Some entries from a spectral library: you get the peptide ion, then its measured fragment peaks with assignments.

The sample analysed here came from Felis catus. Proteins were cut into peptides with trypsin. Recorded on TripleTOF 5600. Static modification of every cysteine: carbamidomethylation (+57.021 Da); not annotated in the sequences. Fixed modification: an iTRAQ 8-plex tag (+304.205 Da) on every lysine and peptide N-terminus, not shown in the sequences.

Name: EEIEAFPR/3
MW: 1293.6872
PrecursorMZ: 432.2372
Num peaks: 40
102.056 22 E immonium
136.075 36
140.083 17
141.097 13
143.101 13
153.108 47
158.094 33 y1-NH3
160.086 13
166.101 38
174.128 14
175.119 100 y1
197.129 18
201.182 34
215.139 14
219.190 20
243.139 13
255.146 63 y2-NH3
272.174 45 y2
289.203 14
304.226 15
402.221 14 y3-NH3
419.241 20 y3
420.232 43
420.253 16
421.260 22
434.233 16
434.254 91 b1
435.288 13
477.259 14
490.275 58 y4
518.310 28
535.279 20
535.307 20 a2
563.275 28
563.292 39 b2
563.307 34
601.306 14 y5-H2O
619.311 32 y5
619.347 17
679.317 27
Confidence in the match: 99%

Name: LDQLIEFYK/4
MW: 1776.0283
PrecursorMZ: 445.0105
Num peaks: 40
136.074 100 Y immonium
145.107 27
147.065 54
153.109 40
159.087 28
163.104 27
169.130 27
200.182 23
201.185 78
203.186 28
205.190 50
207.028 45
215.134 37
219.191 41
243.131 24
244.092 27
304.217 19
305.209 45
312.163 20
324.992 32
341.004 23
341.023 95
404.293 23
406.262 41
418.284 36
418.310 41
451.317 72 y1
452.266 18
533.305 33
533.334 32 b2
535.320 20
538.355 27
553.347 24
614.393 23 y2
661.362 43
661.403 36
729.440 18
774.465 23 b4
864.437 18
864.490 23
Confidence in the match: 95%

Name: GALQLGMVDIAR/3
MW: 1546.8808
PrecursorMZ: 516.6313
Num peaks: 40
136.077 7
141.100 12
143.100 9
158.092 12 y1-NH3
161.073 7 int(GM-CO)
175.118 44 y1
189.072 11 int(GM)
201.127 10
201.181 13
203.120 7
219.190 11
229.125 10 y2-NH3
229.136 8
257.090 7
305.213 7 tag ion
346.144 7 int(MVD)
359.242 32 y3
361.232 7
362.232 62 b1
403.164 11 int(GMVD)
405.258 10
405.276 22 a2
418.289 11
433.269 100 b2
474.271 16 y4
498.273 7
509.304 9
518.364 16 a3
532.326 8
532.342 7
546.338 10
546.356 23 b3
546.377 7
563.380 8
573.342 18 y5
674.395 14
674.416 16 b4
761.389 59 y7
761.432 11
874.496 14 y8
Confidence in the match: 99%

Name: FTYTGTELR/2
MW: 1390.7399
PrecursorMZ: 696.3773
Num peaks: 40
141.095 6
145.098 6
147.107 9
158.092 8 y1-NH3
166.101 7
175.117 24 y1
201.182 25
203.183 9
219.194 14
271.176 9 y2-NH3
288.205 32 y2
305.211 6 tag ion
424.277 6 a1
452.276 16 b1
452.298 5
518.294 5 y4
535.314 7 b2-H2O
575.312 6 y5
676.353 10 y6
687.376 5 prec-H2O(2+)
810.487 6
839.437 11 y7
885.382 11
940.466 43 y8
941.494 5
1043.501 7
1069.512 7
1087.539 100
1087.589 26
1088.520 16
1104.534 6
1104.556 8 b7
1171.536 6
1173.554 12
1173.611 5
1245.634 12
1247.675 6
1249.649 6
1249.678 5
1251.642 12
Confidence in the match: 99%

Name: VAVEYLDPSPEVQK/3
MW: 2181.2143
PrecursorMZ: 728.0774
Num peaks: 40
136.075 47 Y immonium
143.108 13
145.100 13
157.096 16 int(PS-CO)
185.094 19 int(PS)
199.109 27 int(PE-CO)
201.184 23
203.184 18
219.194 19
227.103 51 int(PE)
305.210 36 tag ion
326.172 21 int(LDP)
344.159 14
404.276 88 b1
418.299 26
451.302 20
451.319 41 y1
475.314 79 b2
562.341 21 y2-NH3
562.360 20
574.367 17
574.388 48 b3
579.356 14
579.376 29 y2
581.359 22
678.439 33 y3
678.461 16
703.407 52
703.435 100 b4
806.424 16
866.478 32 b5
866.509 25
904.514 15
904.534 19 y5
904.551 27
1088.635 14 y7
1094.580 26
1094.601 30 b7
1094.625 23
1094.645 21
Confidence in the match: 99%